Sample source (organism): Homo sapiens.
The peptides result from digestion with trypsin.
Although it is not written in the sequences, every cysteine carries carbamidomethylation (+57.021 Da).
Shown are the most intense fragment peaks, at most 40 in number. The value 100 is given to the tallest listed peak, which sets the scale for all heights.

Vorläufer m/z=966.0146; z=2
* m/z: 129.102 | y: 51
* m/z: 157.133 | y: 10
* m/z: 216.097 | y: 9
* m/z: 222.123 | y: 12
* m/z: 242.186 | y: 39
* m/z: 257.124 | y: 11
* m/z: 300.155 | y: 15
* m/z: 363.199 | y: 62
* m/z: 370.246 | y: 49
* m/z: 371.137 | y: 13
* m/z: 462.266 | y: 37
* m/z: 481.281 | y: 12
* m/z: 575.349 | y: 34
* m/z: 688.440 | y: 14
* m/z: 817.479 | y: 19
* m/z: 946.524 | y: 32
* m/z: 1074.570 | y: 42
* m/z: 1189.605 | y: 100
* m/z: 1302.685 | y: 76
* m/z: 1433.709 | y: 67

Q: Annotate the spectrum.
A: 363.20 y3 +STR, 462.27 y4 +V, 575.35 y5 +L, 688.44 y6 +L, 817.48 y7 +E, 946.52 y8 +E, 1074.57 y9 +Q, 1189.61 y10 +D, 1302.69 y11 +L, 1433.71 y12 +M, 242.19 b2 +LK, 370.25 b3 +Q, 481.28 b4-NH3, 257.12 internal-QQ

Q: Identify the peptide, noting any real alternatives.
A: LKQQMLDQEELLVSTR
Conf.: confident